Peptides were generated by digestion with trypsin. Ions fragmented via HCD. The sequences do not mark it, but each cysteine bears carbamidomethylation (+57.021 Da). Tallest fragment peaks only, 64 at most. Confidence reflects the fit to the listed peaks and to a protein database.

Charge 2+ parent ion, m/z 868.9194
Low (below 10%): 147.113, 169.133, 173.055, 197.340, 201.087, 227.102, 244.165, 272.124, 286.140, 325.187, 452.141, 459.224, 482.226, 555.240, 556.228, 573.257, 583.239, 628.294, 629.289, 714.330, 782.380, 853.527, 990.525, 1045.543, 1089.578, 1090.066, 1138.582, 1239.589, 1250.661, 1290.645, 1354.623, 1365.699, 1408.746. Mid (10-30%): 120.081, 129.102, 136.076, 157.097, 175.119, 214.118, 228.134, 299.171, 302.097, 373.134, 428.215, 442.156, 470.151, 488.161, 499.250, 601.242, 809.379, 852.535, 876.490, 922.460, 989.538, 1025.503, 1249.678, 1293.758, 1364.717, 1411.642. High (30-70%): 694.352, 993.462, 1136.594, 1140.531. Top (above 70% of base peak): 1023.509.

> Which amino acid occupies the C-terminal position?
Arginine [R].

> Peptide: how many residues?
Its length is 16 residues.

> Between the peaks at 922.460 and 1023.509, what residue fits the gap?
A gap of 101.049 fits threonine (T), residue mass 101.048.

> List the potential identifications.
1. N[Deamidated]GEADLITLDGGEIYR 0.99

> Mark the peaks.
175.119 = y1, 694.352 = y6, 809.379 = y7, 922.460 = y8, 1023.509 = y9, 1136.594 = y10, 1249.678 = y11, 1364.717 = y12, 173.055 = b2, 302.097 = b3, 373.134 = b4, 488.161 = b5, 601.242 = b6, 714.330 = b7, 470.151 = b5-H2O, 583.239 = b6-H2O, 201.087 = int. EA, 286.140 = int. LDG, 136.076 = imm(Y)

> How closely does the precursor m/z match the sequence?
Calculated m/z: 868.9205; error: -1.3 ppm.

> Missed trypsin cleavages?
No site was missed.

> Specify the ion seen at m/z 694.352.
That peak, m/z 694.352, is y6: the last 6 residues (GGEIYR), charge 1+.